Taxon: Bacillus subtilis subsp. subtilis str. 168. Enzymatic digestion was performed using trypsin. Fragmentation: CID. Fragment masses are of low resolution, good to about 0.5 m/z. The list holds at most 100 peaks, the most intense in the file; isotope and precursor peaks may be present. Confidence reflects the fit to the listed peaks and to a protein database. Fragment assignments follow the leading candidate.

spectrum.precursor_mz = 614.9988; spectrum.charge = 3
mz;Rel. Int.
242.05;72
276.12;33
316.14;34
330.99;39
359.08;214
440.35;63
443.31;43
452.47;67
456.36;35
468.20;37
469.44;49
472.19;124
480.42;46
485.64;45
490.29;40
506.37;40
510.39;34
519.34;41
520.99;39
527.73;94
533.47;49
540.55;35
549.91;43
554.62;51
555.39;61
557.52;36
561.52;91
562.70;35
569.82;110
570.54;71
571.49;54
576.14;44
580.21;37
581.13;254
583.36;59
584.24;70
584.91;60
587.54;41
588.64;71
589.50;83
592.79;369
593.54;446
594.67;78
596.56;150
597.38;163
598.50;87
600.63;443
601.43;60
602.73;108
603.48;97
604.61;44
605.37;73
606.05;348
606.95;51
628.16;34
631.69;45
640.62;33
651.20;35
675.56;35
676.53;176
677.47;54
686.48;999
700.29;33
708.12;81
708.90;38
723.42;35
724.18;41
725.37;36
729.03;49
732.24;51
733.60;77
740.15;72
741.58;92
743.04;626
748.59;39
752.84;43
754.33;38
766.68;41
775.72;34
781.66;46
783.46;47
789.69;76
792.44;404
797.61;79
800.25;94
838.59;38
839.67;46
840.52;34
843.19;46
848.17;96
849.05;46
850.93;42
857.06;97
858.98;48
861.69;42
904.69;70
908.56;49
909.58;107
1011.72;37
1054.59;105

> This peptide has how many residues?
16 residues in total.

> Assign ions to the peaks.
686.48 [y12++], 743.04 [y13++], 792.44 [y14++], 359.08 [b3+], 676.53 [y6+], 472.19 [b4+], 1054.59 [b9+], 857.06 [y15++], 848.17 [y15-H2O++], 527.73 [b9++], 589.50 [y5+], 490.29 [y4+]

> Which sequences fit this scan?
[Carbamyl]-SEVLPRDVDLSVELTK, probability 0.90

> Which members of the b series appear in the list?
b3, b4 and b9.